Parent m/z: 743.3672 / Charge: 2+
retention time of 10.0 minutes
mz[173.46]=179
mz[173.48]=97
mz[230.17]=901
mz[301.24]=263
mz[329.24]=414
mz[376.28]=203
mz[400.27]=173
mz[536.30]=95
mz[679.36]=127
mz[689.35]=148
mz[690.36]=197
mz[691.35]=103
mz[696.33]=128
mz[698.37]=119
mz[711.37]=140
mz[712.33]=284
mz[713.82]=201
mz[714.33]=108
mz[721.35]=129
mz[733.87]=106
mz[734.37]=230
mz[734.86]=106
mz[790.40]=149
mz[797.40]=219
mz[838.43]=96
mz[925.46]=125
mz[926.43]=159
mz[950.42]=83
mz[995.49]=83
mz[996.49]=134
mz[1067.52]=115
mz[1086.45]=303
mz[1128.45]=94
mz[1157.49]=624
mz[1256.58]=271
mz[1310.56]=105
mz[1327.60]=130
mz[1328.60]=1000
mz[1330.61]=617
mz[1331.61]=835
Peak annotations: 376.28 y1 | 536.30 y2 | 696.33 y3 | 797.40 y4 | 926.43 y5 | 1086.45 y6 | 1157.49 y7 | 329.24 b1 | 400.27 b2 | 689.35 b4 | 790.40 b5 | 950.42 b6 | 301.24 a1 | 734.86 precursor-NH3++ | 230.17 intact tag
Proposed peptides:
1) [TMT6plex]-VAC[Carbamidomethyl]ETC[Carbamidomethyl]C[Carbamidomethyl]K[TMT6plex] [0.99]
Modified residues: a TMT 6/10/11-plex tag on the N-terminus, carbamidomethylation on C3, carbamidomethylation on C6, carbamidomethylation on C7 and a TMT 6/10/11-plex tag on K8 | Elemental formula: C54[13C]8H106N14[15N]2O19S3 | Theoretical neutral mass: 1484.7191 Da | Cleavages seen: 7 of 7 | Source protein: S-adenosylmethionine synthase (METM, A8HYU5) | Protein's organism: Chlamydomonas reinhardtii | Stretches of unproven order: none

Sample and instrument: The origin of the sample is Chlamydomonas reinhardtii. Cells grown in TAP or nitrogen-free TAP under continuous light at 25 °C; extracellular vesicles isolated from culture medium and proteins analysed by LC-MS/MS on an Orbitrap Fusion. Sample conditions: material: extracellular vesicles from culture medium. The protease used was trypsin. Instrument = Orbitrap Fusion; fragmentation = HCD.